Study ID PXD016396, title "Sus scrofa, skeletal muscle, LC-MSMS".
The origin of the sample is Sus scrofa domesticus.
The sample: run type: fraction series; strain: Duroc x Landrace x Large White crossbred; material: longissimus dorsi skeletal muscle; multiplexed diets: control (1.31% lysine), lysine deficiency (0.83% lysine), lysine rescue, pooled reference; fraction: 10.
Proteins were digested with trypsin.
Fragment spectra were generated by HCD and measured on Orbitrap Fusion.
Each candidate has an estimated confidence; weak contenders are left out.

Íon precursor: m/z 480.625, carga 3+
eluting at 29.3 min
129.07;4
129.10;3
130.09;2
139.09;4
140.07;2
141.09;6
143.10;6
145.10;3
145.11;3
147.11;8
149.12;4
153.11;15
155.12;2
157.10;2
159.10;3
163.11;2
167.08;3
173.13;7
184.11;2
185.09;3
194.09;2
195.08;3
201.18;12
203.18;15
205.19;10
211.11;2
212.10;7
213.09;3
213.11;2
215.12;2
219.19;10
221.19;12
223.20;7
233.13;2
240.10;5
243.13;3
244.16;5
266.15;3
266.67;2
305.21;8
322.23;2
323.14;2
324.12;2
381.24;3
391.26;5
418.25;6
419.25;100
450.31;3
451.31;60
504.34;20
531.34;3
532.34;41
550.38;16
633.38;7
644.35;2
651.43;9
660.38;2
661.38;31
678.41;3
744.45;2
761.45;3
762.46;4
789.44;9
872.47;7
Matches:
* [iTRAQ8plex]-NLEQTVK[iTRAQ8plex] (almost certain)
Mods: an iTRAQ 8-plex tag on the N-terminus and an iTRAQ 8-plex tag on K7
Formula: C49[13C]14H110N16[15N]2O19
Monoisotopic mass: 1438.8605 Da
Share of listed intensity explained: 60%
Backbone bonds with an ion: 6 of 6
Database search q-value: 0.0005
Stretches of unproven order: none
Annotated peaks: cleaved tag at 305.21, y4-H2O++ at 381.24, a1+ at 391.26, b1+ at 419.25, y1+ at 451.31, a2+ at 504.34, b2+ at 532.34, y2+ at 550.38, a3+ at 633.38, b3-NH3+ at 644.35, y3+ at 651.43, b3+ at 661.38, y4-NH3+ at 762.46, b4+ at 789.44, b5-H2O+ at 872.47